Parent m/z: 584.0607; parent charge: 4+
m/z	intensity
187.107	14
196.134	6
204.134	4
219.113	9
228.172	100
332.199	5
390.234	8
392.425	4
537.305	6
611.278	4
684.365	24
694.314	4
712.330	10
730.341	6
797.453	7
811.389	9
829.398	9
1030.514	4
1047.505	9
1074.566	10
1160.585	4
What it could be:
  ELDRDTVFALVNYIFFK(cm)GK, 0.70
Labelled peaks:
187.11 → y2-NH3
204.13 → y2
219.11 → internal FA
390.23 → y3
537.31 → y4
611.28 → b5-H2O
684.37 → y5
712.33 → b6-H2O
730.34 → b6
797.45 → y6
811.39 → b7-H2O
829.40 → b7
1047.51 → b9
1074.57 → y8
1160.59 → b10

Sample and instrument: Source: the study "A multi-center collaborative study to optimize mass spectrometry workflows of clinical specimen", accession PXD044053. The sample was sourced from Homo sapiens. Proteins were digested with trypsin. Fragmentation method: HCD.